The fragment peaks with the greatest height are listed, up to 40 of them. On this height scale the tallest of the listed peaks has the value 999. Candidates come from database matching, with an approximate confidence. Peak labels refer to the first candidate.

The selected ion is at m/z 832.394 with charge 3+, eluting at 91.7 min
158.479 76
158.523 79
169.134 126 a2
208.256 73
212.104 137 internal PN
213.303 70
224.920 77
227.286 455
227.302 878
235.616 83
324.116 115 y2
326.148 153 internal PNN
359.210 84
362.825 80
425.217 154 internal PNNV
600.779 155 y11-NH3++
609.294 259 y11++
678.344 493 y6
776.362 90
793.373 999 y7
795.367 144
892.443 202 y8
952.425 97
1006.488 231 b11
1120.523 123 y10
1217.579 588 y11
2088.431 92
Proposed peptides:
#1 VPSTGFAASSTGNTPNNVN[Deamidated]GLALC[Methylthio]R [0.90]
Calculated mass: 2494.1581 Da
Share of listed intensity explained: 61%
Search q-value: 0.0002
Precursor neutral mass: 2494.160 Da

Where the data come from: The sample comes from Arabidopsis thaliana. The sample: strain: Col-0; material: seedlings, 7-day-old; extract: streptavidin pull-down of biotinylated proteins, on-bead trypsin digest. Peptides were produced with trypsin as the protease. Instrument and fragmentation method: Orbitrap Exploris 480, HCD.